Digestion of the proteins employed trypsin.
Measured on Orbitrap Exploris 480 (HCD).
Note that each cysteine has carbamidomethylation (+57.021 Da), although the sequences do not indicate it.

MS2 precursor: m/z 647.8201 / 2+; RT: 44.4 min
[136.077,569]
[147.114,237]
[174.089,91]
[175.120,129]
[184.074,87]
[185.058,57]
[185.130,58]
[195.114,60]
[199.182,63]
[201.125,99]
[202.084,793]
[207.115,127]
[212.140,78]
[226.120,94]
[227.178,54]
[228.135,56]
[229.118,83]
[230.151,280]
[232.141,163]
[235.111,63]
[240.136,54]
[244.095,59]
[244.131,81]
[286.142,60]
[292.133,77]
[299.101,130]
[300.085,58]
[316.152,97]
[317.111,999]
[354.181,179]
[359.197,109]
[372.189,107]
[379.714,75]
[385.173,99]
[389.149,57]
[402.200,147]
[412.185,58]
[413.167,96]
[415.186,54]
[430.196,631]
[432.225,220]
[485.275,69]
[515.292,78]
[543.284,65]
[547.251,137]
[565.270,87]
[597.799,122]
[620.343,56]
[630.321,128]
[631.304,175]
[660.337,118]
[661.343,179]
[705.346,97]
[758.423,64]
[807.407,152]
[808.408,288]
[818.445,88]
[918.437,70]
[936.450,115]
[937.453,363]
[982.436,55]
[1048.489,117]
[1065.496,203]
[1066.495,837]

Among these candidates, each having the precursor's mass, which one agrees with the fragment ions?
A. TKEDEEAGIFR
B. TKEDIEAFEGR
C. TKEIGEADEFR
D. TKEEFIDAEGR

The peptide is TKEEFIDAEGR (D). Matched b and y ion counts: 5 for A, 6 for B, 6 for C and 10 for D.

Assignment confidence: firm
Marked peaks:
b2+ 230.151
y4+ 432.225
y9+ 1065.496
y2+ 232.141
y7+ 807.407
y5+ 547.251
y1+ 175.120
y6+ 660.337
y8+ 936.450
b3+ 359.197
b2-H2O+ 212.140
y8-H2O+ 918.437